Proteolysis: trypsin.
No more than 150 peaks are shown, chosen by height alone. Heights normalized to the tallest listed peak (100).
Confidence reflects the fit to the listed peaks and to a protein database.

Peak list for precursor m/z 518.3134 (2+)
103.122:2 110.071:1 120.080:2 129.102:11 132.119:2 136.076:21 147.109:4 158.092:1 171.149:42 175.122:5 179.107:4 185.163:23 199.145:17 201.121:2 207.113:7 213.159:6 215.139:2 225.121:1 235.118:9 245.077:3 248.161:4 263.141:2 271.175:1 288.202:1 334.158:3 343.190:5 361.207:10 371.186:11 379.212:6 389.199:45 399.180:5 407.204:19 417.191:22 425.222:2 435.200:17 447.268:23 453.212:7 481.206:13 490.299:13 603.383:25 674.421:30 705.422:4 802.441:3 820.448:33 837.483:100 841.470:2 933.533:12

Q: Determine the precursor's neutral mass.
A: By the relation M = (m/z − 1.00728) × 2, M is 1034.612 Da.

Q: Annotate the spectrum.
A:
y1 +R 175.122
y2 +I 288.202
y4 +TT 490.299
y5 +L 603.383
y6 +A 674.421
y7 +Y 837.483
b2 +VV 199.145
y1-NH3 158.092
y2-NH3 271.175
y7-NH3 820.448
a2 171.149
int LT 215.139
int VY 263.141
Y immonium 136.076

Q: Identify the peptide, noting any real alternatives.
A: VVYALTTIR - 0.99

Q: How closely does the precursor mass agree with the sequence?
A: Calculated m/z 518.3135 implies an error of -0.2 ppm.

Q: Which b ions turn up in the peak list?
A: b2.